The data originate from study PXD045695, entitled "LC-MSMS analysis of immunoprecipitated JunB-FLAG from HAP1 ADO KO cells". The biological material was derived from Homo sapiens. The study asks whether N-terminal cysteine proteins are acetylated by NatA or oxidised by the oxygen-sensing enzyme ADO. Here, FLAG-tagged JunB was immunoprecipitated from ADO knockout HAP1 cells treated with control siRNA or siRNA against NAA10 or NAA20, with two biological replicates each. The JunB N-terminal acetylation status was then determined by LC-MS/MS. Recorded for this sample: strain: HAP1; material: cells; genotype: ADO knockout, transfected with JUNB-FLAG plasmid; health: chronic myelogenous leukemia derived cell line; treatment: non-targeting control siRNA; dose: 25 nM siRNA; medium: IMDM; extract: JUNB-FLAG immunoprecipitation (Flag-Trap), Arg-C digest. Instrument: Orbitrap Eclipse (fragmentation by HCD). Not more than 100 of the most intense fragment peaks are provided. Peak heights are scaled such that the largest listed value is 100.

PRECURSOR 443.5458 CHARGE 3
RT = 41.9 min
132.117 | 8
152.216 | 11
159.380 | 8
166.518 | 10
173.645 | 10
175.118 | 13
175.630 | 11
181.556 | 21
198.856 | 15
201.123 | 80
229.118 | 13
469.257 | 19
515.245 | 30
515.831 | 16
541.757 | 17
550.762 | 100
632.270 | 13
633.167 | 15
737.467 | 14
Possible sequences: {"DLASSRDDFFR": "90%"}
Molecular formula: C57H85N17O20 | Error: -0.1 ppm | Backbone bonds with an ion: 4 of 10 | Protein: Protein FAM171A2 (FAM171A2, A8MVW0) | Location: 407-417 | Taxon: Homo sapiens | Measured neutral mass: 1327.616 Da
Labelled peaks: y9(2+) at 550.76 | a2 at 201.12 | y8(2+) at 515.25 | y3 at 469.26 | y9-H2O(2+) at 541.76 | b2 at 229.12 | y1 at 175.12